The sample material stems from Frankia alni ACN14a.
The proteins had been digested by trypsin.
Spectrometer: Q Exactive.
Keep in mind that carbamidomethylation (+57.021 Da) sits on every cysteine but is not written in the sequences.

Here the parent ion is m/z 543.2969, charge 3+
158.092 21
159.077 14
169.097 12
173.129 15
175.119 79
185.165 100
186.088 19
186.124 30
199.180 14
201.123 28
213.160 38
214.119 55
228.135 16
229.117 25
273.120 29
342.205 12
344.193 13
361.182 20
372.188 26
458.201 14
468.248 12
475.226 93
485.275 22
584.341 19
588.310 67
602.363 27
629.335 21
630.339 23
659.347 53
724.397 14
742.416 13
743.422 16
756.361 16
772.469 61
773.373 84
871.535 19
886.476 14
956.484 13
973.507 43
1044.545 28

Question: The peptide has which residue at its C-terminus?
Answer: Arginine, R.

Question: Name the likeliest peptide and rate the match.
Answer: LVSANVASINALNADR
Estimated probability: 99%

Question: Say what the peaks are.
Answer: 158.092 -> y_1-NH3; 159.077 -> SA internal; 173.129 -> SI-CO internal; 175.119 -> y_1; 185.165 -> a_2; 186.088 -> AN internal; 201.123 -> SI internal; 213.160 -> b_2; 228.135 -> IN internal; 273.120 -> y_2-NH3; 361.182 -> y_3; 372.188 -> VSAN internal; 458.201 -> y_4-NH3; 468.248 -> b_5-NH3; 475.226 -> y_4; 485.275 -> b_5; 584.341 -> b_6; 588.310 -> y_5; 629.335 -> y_12++; 659.347 -> y_6; 724.397 -> b_8-H2O; 742.416 -> b_8; 756.361 -> y_7-NH3; 886.476 -> y_8; 956.484 -> y_9-NH3; 973.507 -> y_9; 1044.545 -> y_10
Likely interfering peptide: GGVVGLTLAAAR (2+, m/z 542.83): 214.119 -> b_3; 602.363 -> y_6; 772.469 -> y_8; 871.535 -> y_9